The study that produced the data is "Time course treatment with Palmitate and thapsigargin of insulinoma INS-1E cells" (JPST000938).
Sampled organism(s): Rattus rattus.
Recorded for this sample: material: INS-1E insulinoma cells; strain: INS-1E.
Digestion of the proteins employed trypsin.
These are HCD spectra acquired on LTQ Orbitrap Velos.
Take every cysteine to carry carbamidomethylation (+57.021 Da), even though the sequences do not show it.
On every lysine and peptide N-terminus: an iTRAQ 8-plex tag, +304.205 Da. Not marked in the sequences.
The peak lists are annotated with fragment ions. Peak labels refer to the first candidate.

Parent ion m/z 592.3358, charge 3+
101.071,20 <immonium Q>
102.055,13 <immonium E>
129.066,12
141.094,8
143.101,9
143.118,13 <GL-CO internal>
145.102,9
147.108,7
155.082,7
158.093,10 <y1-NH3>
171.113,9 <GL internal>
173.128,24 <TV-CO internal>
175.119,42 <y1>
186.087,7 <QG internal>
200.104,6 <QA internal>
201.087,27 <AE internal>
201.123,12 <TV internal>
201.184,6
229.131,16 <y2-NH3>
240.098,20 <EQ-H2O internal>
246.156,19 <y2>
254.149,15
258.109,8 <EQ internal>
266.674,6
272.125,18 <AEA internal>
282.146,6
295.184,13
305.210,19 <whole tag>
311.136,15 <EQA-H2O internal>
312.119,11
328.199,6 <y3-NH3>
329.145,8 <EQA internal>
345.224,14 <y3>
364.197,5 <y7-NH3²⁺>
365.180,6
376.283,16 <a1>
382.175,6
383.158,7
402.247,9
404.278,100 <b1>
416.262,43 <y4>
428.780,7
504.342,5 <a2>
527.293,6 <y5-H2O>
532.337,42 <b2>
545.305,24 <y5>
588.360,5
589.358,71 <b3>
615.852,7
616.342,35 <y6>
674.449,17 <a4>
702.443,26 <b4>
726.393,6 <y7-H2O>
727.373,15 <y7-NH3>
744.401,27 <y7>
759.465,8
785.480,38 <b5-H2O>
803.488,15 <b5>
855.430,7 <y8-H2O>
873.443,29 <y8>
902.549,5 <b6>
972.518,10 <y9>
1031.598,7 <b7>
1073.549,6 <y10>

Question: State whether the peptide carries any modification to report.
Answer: The answer is no.

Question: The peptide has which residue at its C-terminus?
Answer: Arginine, written R.

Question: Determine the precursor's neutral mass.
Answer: 1773.986 Da, obtained as 3 × (m/z − 1.00728).

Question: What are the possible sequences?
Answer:
#1 VQGLTVEQAEAVAR, probability 0.99